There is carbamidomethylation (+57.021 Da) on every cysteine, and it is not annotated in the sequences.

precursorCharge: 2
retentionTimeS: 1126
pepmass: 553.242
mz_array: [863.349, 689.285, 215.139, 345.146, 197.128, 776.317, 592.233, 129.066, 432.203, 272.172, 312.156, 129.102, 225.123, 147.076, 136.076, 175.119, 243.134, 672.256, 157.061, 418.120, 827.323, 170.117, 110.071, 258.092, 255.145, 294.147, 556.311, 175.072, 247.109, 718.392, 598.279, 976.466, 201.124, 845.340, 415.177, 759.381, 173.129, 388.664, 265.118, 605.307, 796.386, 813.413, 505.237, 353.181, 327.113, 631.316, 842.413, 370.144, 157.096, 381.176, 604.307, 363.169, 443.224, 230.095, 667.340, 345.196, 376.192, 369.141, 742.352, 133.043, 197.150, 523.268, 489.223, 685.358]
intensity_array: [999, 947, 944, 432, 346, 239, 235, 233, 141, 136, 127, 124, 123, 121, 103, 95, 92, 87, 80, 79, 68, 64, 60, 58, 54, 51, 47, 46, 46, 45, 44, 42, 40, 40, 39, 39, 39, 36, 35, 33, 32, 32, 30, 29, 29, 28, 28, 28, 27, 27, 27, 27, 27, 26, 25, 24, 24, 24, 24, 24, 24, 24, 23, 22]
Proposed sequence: EISSPCCPR (secure)
Share of listed intensity explained: 73%
Bond coverage: 7 of 8
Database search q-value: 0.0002
Source protein: Keratinocyte proline-rich protein (KPRP, Q5T749)
Protein positions: 328-336
Precursor neutral mass: 1104.469 Da
Peptide ends: one end was not made by the enzyme
Order taken from the database: E1-I2
Ions assigned:
- 133.043: imm(C(cam))
- 147.076: internal SS-CO
- 157.061: internal SS-H2O
- 173.129: internal IS-CO
- 175.072: internal SS
- 175.119: y1
- 201.124: internal IS
- 215.139: a2
- 225.123: b2-H2O
- 230.095: internal PC-CO
- 243.134: b2
- 255.145: y2-NH3
- 258.092: internal PC
- 272.172: y2
- 312.156: b3-H2O
- 345.146: y5 2+
- 388.664: y6 2+
- 415.177: y3-NH3
- 418.120: internal PCC
- 432.203: y3
- 592.233: y4
- 672.256: y5-NH3
- 689.285: y5
- 776.317: y6
- 845.340: y7-H2O
- 863.349: y7

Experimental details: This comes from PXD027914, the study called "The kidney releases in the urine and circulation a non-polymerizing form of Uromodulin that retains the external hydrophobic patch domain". The sample material stems from Homo sapiens. Sample details: material: urine; method: Orbitrap Exploris 480, FAIMS 3 compensation voltages, 180 min gradient. The digesting enzyme was trypsin. The technique used to fragment the peptides was HCD.